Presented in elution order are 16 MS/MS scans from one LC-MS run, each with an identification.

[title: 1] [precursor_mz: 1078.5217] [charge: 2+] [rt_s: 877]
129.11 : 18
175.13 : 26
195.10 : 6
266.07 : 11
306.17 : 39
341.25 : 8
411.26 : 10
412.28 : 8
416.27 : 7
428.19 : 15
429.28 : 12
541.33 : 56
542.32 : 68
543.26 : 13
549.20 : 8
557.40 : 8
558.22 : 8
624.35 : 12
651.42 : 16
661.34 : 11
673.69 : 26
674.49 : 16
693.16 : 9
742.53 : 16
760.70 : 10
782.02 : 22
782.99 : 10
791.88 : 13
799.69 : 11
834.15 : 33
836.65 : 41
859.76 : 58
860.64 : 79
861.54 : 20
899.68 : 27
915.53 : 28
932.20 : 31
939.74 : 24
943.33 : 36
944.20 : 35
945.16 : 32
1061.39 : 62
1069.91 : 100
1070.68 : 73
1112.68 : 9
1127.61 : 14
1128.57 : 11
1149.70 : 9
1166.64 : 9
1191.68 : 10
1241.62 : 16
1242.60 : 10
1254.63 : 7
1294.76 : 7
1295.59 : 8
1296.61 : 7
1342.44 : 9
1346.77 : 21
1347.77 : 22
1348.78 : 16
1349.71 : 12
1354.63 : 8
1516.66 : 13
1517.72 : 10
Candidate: KALEDETKNHEAQIQDMR (confidence 0.90)
Molecular formula: C88H146N28O33S; Monoisotopic mass: 2155.0328 Da; Precursor mass error: -1.8 ppm; Bond coverage: 8 of 17; Source protein: Myosin-10 (Myh10, Q61879)
Explained peaks:
mz,ion
175.13,y1
306.17,y2
549.20,y4
557.40,b5
915.53,b8
1069.91,precursor-H2O++
1127.61,y9
1128.57,y9 M+1
1149.70,b10-NH3
1166.64,b10
1241.62,y10
1242.60,y10 M+1
1295.59,b11
1296.61,b11 M+1

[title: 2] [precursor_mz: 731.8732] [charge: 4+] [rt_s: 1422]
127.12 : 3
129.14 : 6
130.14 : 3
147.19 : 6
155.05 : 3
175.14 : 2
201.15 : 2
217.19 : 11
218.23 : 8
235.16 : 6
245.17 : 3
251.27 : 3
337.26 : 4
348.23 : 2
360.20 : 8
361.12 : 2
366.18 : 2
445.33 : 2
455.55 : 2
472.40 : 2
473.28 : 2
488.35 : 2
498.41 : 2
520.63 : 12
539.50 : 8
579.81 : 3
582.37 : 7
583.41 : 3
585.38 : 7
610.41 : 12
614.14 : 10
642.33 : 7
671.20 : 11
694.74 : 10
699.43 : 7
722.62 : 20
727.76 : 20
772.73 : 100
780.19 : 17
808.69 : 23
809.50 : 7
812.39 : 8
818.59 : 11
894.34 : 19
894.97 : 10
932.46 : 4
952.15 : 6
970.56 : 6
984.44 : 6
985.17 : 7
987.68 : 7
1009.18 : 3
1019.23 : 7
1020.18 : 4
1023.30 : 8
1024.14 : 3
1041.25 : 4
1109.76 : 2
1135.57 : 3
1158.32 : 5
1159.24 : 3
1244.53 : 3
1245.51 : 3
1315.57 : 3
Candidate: MIDLHPHLNTHGPPHTLQPDRASPSR (confidence 0.99)
Molecular formula: C126H198N42O37S; Monoisotopic mass: 2923.4624 Da; Precursor mass error: +0.5 ppm; Bond coverage: 11 of 25
Explained peaks:
mz,ion
175.14,y1
217.19,a2
337.26,y6++
360.20,b3
361.12,b3 M+1
473.28,b4
520.63,y14+++
539.50,y15+++
610.41,b5
614.14,y11++
694.74,y19+++
722.62,y13-H2O++
727.76,precursor-H2O++++
772.73,y21+++
780.19,y14++
808.69,y15++
894.34,y24+++
984.44,y18++
1041.25,y19++
1158.32,y21++

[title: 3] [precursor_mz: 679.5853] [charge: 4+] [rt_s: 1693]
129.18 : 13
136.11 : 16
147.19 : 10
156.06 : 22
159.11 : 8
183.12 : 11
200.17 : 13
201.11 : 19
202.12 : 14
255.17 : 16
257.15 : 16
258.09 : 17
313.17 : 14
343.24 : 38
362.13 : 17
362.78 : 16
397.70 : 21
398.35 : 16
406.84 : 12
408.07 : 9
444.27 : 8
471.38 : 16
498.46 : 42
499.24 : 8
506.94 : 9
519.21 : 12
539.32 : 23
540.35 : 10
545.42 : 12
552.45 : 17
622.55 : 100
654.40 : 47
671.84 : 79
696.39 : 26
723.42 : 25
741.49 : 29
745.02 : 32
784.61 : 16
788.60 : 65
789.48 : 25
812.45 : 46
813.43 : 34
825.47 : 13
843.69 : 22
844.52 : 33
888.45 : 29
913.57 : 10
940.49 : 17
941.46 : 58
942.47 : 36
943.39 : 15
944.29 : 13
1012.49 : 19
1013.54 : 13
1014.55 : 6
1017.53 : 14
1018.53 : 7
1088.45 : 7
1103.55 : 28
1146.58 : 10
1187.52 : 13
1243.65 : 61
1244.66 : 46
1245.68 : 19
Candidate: RSVPVDSAEAQSGGMPEETLENGKVK (confidence 0.99)
Molecular formula: C112H187N33O43S; Monoisotopic mass: 2714.3181 Da; Precursor mass error: -2.2 ppm; Bond coverage: 14 of 25; Source protein: ATP-dependent RNA helicase DDX18 (Ddx18, Q8K363)
Explained peaks:
mz,ion
129.18,a1 or y1-H2O
147.19,y1
343.24,b3
406.84,b8++
471.38,b9++
506.94,b10++
539.32,b5
540.35,b5 M+1
545.42,y5
622.55,y11++
654.40,b6
723.42,b7-H2O
741.49,b7
745.02,y14++
788.60,y15++
812.45,b8
941.46,b9
942.47,b9 M+1
1012.49,b10
1013.54,b10 M+1
1017.53,y9
1018.53,y9 M+1
1146.58,y10
1187.52,y23++
1243.65,y11
1244.66,y11 M+1

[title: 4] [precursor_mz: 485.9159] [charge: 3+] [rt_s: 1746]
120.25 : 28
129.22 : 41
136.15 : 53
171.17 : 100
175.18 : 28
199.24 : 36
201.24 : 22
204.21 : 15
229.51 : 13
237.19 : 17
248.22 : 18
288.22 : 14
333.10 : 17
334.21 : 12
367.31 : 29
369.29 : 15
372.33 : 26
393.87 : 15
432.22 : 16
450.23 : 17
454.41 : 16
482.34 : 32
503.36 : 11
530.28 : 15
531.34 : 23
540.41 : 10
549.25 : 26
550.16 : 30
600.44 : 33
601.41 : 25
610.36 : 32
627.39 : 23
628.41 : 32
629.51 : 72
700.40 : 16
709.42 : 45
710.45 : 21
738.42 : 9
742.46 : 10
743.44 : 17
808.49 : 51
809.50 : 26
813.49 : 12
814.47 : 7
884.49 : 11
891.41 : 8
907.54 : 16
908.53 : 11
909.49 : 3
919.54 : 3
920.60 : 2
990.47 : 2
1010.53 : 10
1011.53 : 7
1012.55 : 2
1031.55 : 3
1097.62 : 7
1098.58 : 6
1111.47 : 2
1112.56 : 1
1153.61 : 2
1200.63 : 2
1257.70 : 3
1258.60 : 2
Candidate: VVGCSCVVVKDYGK (confidence 0.99)
Molecular formula: C63H106N16O19S2; Monoisotopic mass: 1454.7262 Da; Precursor mass error: -0.2 ppm; Bond coverage: 11 of 13; Source protein: Small ribosomal subunit protein eS12 (Rps12, P63323)
Explained peaks:
mz,ion
129.22,y1-H2O
136.15,immonium Y
171.17,a2
199.24,b2
204.21,y2
367.31,y3
454.41,y8++
482.34,y4
531.34,b6-H2O
540.41,y10-H2O++
549.25,b6
610.36,y5
629.51,y12++
709.42,y6
710.45,y6 M+1
808.49,y7
809.50,y7 M+1
907.54,y8
908.53,y8 M+1
1010.53,y9
1011.53,y9 M+1
1097.62,y10
1098.58,y10 M+1
1200.63,y11
1257.70,y12
1258.60,y12 M+1

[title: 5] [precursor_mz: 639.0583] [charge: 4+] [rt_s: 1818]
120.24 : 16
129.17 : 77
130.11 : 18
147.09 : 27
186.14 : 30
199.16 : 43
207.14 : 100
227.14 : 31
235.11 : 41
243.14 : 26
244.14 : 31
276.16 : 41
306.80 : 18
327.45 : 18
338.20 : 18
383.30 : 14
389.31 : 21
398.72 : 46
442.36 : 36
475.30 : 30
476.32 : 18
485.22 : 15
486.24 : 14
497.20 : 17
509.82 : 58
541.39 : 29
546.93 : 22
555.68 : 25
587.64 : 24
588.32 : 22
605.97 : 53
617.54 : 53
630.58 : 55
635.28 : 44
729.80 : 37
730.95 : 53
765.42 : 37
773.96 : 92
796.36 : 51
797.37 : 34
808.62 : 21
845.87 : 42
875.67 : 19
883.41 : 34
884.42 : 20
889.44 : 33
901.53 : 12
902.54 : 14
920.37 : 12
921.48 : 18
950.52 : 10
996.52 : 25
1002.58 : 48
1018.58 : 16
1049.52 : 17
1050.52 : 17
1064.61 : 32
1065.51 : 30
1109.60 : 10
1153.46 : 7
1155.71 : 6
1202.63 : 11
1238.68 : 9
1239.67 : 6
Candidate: SFESVDREDHIELLSPSHHYR (confidence 0.99)
Molecular formula: C111H165N33O37; Monoisotopic mass: 2552.2044 Da; Precursor mass error: -0.1 ppm; Bond coverage: 15 of 20; Source protein: Hormonally up-regulated neu tumor-associated kinase (Hunk, O88866)
Explained peaks:
mz,ion
120.24,immonium F
207.14,a2
235.11,b2
306.80,y4++
338.20,y2
398.72,y6++
442.36,y7++
475.30,y3
497.20,y12+++
630.58,y15+++
730.95,y18+++
773.96,y19+++
796.36,y6
883.41,y7
884.42,y7 M+1
950.52,b8
996.52,y8
1002.58,y16++
1109.60,y9
1202.63,b10
1238.68,y10
1239.67,y10 M+1

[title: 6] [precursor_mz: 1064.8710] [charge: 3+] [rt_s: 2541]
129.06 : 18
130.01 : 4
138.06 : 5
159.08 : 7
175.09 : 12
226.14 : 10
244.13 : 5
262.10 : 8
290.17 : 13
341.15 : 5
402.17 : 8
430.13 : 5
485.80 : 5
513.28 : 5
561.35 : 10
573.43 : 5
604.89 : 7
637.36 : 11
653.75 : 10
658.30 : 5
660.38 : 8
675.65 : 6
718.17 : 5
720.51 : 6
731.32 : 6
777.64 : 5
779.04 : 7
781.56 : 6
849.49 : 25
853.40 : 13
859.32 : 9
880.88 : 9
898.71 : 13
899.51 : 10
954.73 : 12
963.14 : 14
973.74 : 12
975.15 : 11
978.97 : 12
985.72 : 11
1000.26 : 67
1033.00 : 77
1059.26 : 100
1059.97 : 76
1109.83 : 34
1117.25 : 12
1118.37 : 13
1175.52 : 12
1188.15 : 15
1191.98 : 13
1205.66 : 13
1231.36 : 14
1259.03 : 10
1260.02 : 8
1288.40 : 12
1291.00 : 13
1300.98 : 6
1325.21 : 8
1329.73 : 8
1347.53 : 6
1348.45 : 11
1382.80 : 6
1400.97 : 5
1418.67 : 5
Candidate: QGSLINSFKPSGPTAASCQLSSGDKAVGQGTAK (confidence 0.90)
Molecular formula: C134H222N40O48S; Monoisotopic mass: 3191.5881 Da; Precursor mass error: +1.0 ppm; Bond coverage: 9 of 32; Source protein: Nuclear pore complex protein Nup214 (Nup214, Q80U93)
Explained peaks:
mz,ion
129.06,y1-H2O
430.13,y9++
561.35,y6
660.38,y7
731.32,y8
779.04,b16++
859.32,y9
880.88,y19-H2O++
898.71,y28+++
1109.83,b23++ or y24++
1118.37,y12
1205.66,y13
1231.36,b25++
1291.00,y27++
1347.53,y28++

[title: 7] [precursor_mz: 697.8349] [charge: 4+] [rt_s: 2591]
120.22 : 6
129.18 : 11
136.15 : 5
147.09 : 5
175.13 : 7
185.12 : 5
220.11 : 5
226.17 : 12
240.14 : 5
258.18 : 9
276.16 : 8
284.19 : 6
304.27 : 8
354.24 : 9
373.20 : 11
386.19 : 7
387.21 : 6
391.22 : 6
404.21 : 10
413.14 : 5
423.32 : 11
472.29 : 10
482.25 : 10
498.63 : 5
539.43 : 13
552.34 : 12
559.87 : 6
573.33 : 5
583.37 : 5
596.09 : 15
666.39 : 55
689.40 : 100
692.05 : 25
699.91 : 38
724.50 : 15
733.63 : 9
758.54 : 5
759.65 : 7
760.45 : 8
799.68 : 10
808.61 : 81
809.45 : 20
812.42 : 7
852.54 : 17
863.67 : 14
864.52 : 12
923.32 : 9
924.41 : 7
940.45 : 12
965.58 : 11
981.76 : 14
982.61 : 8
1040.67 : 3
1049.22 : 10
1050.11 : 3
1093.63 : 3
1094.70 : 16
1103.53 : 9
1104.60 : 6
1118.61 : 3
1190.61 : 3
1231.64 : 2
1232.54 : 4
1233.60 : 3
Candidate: AAFTVTTPQQQPASQEYGAHLEEER (confidence 0.99)
Molecular formula: C120H182N34O43; Monoisotopic mass: 2787.3100 Da; Precursor mass error: +0.2 ppm; Bond coverage: 11 of 24; Source protein: Protein cordon-bleu (Cobl, Q5NBX1)
Explained peaks:
mz,ion
120.22,immonium F
136.15,immonium Y
175.13,y1
304.27,y2
373.20,b4-H2O
391.22,b4
472.29,b5-H2O
539.43,y14+++
552.34,y9++
573.33,b6-H2O
699.91,y18+++
724.50,y12++
733.63,y19+++
808.61,y14++
812.42,y6
923.32,y8-NH3
924.41,y8-NH3 M+1
940.45,y8
1049.22,y18++
1103.53,y9
1104.60,y9 M+1
1190.61,y21-H2O++
1232.54,y10
1233.60,y10 M+1

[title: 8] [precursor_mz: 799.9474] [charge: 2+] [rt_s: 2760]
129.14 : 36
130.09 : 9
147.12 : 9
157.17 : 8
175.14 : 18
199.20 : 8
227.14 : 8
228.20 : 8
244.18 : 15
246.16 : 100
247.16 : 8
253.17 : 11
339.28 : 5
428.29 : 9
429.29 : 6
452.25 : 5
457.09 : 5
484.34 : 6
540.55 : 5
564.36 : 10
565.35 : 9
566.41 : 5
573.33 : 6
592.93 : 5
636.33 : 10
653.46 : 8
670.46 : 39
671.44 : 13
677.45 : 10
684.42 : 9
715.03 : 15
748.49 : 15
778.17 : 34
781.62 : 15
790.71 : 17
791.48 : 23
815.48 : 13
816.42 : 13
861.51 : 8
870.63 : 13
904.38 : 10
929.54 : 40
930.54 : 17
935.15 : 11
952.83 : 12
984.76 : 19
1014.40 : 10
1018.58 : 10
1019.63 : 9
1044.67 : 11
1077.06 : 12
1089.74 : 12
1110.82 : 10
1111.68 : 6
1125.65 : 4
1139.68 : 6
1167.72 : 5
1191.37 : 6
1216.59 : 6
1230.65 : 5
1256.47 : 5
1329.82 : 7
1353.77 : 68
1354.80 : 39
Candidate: IRLTADLSPGTIDAR (confidence 0.99)
Molecular formula: C68H119N21O23; Monoisotopic mass: 1597.8788 Da; Precursor mass error: +0.9 ppm; Bond coverage: 10 of 14; Source protein: LINE-1 type transposase domain-containing protein 1 (L1td1, Q587J6)
Explained peaks:
mz,ion
157.17,y1-H2O
175.14,y1
246.16,y2
253.17,b2-NH3
484.34,b4
653.46,b6-NH3
670.46,b6
671.44,b6 M+1
677.45,b13++
816.42,y8
870.63,b8
929.54,y9
930.54,y9 M+1
1044.67,y10
1125.65,b11
1216.59,y12
1329.82,y13
1353.77,b13
1354.80,b13 M+1

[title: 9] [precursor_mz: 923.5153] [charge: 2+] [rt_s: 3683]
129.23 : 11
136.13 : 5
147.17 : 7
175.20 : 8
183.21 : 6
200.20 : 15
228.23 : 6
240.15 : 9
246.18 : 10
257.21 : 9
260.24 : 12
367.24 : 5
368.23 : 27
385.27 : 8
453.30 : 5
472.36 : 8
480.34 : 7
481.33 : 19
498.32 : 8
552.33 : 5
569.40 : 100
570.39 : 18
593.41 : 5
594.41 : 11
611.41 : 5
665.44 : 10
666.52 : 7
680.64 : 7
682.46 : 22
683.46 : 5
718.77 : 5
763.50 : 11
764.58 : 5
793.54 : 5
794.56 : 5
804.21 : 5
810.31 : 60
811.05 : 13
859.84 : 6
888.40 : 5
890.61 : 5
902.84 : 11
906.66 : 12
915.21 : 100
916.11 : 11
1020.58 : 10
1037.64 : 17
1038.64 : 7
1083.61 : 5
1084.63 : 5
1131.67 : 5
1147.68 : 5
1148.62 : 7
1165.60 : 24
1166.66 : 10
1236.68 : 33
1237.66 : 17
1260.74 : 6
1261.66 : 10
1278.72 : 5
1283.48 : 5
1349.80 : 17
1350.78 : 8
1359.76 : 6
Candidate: QVPFNEVRLPPPPDIK (confidence 0.98)
Molecular formula: C86H136N22O23; Monoisotopic mass: 1845.0149 Da; Precursor mass error: +0.6 ppm; Bond coverage: 6 of 15; Source protein: RNA-binding protein FXR1 (Fxr1, Q61584)
Explained peaks:
mz,ion
129.23,y1-H2O
147.17,y1
200.20,a2
228.23,b2
260.24,y2
552.33,y5-NH3
569.40,y5
570.39,y5 M+1
763.50,y7
764.58,y7 M+1
810.31,y14++
1083.61,b9
1131.67,y10

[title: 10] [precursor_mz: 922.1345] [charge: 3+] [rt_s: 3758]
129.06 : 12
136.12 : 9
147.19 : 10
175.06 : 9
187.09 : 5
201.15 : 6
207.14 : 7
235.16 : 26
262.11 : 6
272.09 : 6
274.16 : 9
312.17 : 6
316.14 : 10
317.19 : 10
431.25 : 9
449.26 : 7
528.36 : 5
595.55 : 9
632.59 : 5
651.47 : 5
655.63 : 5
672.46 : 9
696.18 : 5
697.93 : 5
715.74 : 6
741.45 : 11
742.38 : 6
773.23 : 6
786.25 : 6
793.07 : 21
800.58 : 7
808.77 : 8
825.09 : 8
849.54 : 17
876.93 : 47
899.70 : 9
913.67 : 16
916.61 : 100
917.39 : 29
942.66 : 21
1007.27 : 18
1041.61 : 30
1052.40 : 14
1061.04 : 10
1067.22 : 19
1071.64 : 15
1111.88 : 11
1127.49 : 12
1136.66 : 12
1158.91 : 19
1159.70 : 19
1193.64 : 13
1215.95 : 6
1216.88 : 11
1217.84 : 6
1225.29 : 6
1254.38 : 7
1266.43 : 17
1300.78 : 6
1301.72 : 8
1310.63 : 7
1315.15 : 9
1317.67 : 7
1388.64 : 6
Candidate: HPVDPVKANAAAYLQHLCFENEGIK (confidence 0.99)
Molecular formula: C124H190N34O36S; Monoisotopic mass: 2763.3803 Da; Precursor mass error: +0.5 ppm; Bond coverage: 8 of 24; Source protein: Splicing regulator ARVCF (Arvcf, P98203)
Explained peaks:
mz,ion
129.06,y1-H2O
136.12,immonium Y
147.19,y1
207.14,a2
235.16,b2
316.14,b3-H2O
431.25,b4-H2O
449.26,b4
528.36,b5-H2O
595.55,y10++
672.46,y6-NH3
876.93,y24+++
913.67,b17++
1052.40,y9
1158.91,y21++
1317.67,y11

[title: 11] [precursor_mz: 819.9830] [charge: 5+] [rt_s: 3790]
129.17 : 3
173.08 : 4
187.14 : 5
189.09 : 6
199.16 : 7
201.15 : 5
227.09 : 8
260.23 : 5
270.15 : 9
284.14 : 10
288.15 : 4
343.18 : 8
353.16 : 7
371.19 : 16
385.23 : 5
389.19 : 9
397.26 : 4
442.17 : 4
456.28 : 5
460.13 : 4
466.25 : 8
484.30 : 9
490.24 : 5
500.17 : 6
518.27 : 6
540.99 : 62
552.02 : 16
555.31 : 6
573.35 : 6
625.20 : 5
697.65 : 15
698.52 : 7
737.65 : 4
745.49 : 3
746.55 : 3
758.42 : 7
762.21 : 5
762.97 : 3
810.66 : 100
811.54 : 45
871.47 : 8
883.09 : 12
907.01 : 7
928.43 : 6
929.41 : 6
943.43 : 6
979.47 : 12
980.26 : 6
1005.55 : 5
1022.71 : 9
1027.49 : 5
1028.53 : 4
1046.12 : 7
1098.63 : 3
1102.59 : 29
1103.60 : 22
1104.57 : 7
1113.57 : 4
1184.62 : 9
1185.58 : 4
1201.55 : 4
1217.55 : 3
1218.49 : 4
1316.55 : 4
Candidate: STVTLAGDSEAEDCAGDWRADVGAVPEGSFPSTYKEHLK (confidence 0.90)
Molecular formula: C176H267N47O64S; Monoisotopic mass: 4094.8804 Da; Precursor mass error: -0.4 ppm; Bond coverage: 12 of 38; Source protein: Protein Shroom2 (Shroom2, A2ALU4)
Explained peaks:
mz,ion
129.17,y1-H2O
189.09,b2
199.16,y3++
270.15,b3-H2O
288.15,b3
371.19,b4-H2O
389.19,b4
397.26,y3
484.30,b5-H2O
552.02,y9++
555.31,b6-H2O
573.35,b6
697.65,y12++
745.49,b8
810.66,y14++
883.09,y24+++
943.43,b10-H2O
979.47,y27+++
1005.55,y8
1102.59,y9
1103.60,y9 M+1

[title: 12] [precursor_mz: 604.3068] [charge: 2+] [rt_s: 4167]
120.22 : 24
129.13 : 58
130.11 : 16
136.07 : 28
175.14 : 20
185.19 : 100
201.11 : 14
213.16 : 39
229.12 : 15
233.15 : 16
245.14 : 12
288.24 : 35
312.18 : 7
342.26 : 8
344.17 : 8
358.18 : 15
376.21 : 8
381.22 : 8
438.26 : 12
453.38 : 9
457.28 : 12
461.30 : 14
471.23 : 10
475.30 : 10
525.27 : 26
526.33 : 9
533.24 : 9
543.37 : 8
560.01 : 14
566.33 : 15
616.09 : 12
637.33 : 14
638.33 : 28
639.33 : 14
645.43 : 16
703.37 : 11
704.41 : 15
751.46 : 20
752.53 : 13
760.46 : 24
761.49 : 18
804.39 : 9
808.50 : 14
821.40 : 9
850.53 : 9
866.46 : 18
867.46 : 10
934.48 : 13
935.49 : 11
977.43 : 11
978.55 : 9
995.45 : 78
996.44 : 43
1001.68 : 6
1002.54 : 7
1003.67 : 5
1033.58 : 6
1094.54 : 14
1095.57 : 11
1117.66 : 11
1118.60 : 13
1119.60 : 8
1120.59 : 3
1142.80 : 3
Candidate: LVEDILSGCKM (confidence 0.99)
Molecular formula: C51H90N12O17S2; Monoisotopic mass: 1206.5988 Da; Precursor mass error: +0.2 ppm; Bond coverage: 8 of 10; Source protein: Maternal embryonic leucine zipper kinase (Melk, Q61846)
Explained peaks:
mz,ion
185.19,a2
213.16,b2
342.26,b3
376.21,y7++
381.22,y3
438.26,y4
457.28,b4
525.27,y5
526.33,y5 M+1
638.33,y6
639.33,y6 M+1
751.46,y7
752.53,y7 M+1
866.46,y8
867.46,y8 M+1
977.43,y9-H2O
995.45,y9
996.44,y9 M+1
1094.54,y10
1095.57,y10 M+1

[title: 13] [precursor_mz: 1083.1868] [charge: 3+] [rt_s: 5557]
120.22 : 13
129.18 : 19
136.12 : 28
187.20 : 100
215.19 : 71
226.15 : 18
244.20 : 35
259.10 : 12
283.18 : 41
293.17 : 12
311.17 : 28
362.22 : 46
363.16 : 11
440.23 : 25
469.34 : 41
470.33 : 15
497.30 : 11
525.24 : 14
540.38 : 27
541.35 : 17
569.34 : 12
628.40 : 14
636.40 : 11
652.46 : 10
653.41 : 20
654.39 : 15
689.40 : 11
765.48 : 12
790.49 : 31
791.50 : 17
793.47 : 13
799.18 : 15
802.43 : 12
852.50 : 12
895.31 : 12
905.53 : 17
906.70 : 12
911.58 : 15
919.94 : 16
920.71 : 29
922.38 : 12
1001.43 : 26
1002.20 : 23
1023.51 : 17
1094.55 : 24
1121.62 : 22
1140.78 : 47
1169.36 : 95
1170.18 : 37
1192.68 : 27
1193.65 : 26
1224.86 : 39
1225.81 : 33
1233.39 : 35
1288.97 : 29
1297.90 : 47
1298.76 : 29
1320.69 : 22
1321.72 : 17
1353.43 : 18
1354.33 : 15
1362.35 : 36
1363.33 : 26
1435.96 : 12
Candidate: TIFYEEQGDYYNQYIQACLDHLAPKPK (confidence 0.99)
Molecular formula: C149H215N35O45S; Monoisotopic mass: 3246.5332 Da; Precursor mass error: +1.7 ppm; Bond coverage: 18 of 26; Source protein: IQ motif containing GTPase activating protein 3 (Iqgap3, F8VQ29)
Explained peaks:
mz,ion
120.22,immonium F
129.18,y1-H2O
136.12,immonium Y
187.20,a2
215.19,b2
226.15,y2-H2O
244.20,y2
362.22,b3
363.16,b3 M+1
469.34,y4
470.33,y4 M+1
497.30,a4
525.24,b4
540.38,y5
636.40,y6-NH3 or b5-H2O
653.41,y6
790.49,y7
791.50,y7 M+1
799.18,y14++
905.53,y8
906.70,y8 M+1
919.94,y16++
1001.43,y17++
1121.62,y10
1140.78,y19++
1169.36,y20++
1192.68,y11
1233.39,y21++
1297.90,y22++ or b21++
1320.69,y12
1321.72,y12 M+1
1362.35,y23++

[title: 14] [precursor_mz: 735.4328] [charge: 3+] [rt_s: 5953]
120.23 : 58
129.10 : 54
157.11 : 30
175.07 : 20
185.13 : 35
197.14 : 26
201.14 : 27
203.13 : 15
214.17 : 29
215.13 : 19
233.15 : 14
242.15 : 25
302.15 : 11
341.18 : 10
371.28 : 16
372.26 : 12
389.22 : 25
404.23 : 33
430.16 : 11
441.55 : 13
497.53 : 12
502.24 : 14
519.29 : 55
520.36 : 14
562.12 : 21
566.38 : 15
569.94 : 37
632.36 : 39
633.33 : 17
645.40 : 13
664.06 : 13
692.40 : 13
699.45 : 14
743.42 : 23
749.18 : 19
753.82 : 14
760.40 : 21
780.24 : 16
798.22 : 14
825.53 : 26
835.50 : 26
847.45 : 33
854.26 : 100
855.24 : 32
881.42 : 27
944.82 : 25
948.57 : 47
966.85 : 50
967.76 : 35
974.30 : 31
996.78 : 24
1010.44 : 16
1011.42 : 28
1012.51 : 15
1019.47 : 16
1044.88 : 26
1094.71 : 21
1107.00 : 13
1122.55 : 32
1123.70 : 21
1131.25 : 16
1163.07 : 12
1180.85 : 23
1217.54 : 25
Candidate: LASPEPLVAFSHLVLDKLVR (confidence 0.90)
Molecular formula: C103H170N26O27; Monoisotopic mass: 2203.2729 Da; Precursor mass error: +1.7 ppm; Bond coverage: 7 of 19
Explained peaks:
mz,ion
120.23,immonium F
157.11,a2 or y1-H2O
175.07,y1
185.13,b2
341.18,a4
569.94,y15+++
664.06,y11++
699.45,y12++
743.42,y6
749.18,y13++
825.53,y7-NH3
854.26,y15++
1010.44,y18++

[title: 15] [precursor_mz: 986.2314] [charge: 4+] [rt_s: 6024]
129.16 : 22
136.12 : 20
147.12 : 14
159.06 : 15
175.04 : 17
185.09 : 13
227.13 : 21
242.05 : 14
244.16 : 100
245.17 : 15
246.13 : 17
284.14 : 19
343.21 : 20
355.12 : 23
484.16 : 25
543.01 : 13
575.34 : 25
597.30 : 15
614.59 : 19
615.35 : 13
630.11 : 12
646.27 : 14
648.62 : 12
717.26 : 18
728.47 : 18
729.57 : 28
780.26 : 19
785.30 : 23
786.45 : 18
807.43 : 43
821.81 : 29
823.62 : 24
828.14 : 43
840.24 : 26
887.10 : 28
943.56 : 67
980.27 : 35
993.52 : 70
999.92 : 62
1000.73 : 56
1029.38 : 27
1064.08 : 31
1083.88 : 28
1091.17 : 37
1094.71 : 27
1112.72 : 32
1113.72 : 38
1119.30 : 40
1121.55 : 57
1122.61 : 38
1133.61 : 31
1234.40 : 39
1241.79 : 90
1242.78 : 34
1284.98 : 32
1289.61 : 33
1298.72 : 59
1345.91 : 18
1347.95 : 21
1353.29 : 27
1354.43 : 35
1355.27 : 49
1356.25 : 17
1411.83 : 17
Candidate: EKEERGEAVDEGEIAENLPEQEILIQSVCETMVPK (confidence 0.99)
Molecular formula: C166H273N43O63S2; Monoisotopic mass: 3940.8922 Da; Precursor mass error: +1.1 ppm; Bond coverage: 13 of 34; Source protein: Cytoplasmic dynein 1 heavy chain 1 (Dync1h1, Q9JHU4)
Explained peaks:
mz,ion
129.16,y1-H2O
147.12,y1
227.13,y2-NH3
244.16,y2
343.21,y3
575.34,y5
785.30,b21+++
807.43,y7
821.81,b15++
828.14,b22+++
943.56,b17++
993.52,y9
999.92,b18++
1029.38,y18++
1121.55,y10
1122.61,y10 M+1
1241.79,b22++
1354.43,b24++

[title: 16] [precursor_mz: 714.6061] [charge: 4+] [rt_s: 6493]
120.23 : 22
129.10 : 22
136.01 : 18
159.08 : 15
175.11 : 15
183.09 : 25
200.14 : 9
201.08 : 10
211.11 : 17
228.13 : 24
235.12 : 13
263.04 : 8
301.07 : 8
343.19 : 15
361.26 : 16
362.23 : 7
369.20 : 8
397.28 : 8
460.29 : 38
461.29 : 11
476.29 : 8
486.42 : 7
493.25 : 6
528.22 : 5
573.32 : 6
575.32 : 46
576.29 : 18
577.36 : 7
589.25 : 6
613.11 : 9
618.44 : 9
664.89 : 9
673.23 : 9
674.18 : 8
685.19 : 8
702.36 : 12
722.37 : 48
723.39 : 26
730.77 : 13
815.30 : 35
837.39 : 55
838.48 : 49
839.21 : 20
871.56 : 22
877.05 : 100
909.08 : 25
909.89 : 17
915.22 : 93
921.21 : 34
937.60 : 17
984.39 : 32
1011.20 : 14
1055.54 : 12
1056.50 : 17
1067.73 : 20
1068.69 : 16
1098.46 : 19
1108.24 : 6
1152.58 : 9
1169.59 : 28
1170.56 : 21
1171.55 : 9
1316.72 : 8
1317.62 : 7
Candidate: LNDALDRLEELKEFANFDFDVWR (confidence 0.99)
Molecular formula: C130H191N33O40; Monoisotopic mass: 2854.3926 Da; Precursor mass error: +0.9 ppm; Bond coverage: 12 of 22; Source protein: Microtubule-actin cross-linking factor 1, isoforms 6/7 (Macf1, Q69ZZ9)
Explained peaks:
mz,ion
120.23,immonium F
159.08,immonium W
175.11,y1
200.14,a2
211.11,b2-NH3
228.13,b2
343.19,b3
361.26,y2
397.28,b4-NH3
460.29,y3
461.29,y3 M+1
575.32,y4
576.29,y4 M+1
722.37,y5
837.39,y6
877.05,y21+++
915.22,y22+++
984.39,y7
1067.73,b18++
1098.46,y8
1152.58,b10-NH3 or y9-NH3
1169.59,y9 or b10
1316.72,y10
1317.62,y10 M+1

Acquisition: Sampled organism(s): Mus musculus. The sample: strain: TX1072 female embryonic stem cell line or derived clone; material: embryonic stem cell nuclear extract; extract: anti-FLAG immunoprecipitation, on-bead digest. Digested with trypsin. Note that the data were acquired on Orbitrap Fusion with HCD fragmentation. Fragment tolerance: 0.5 m/z.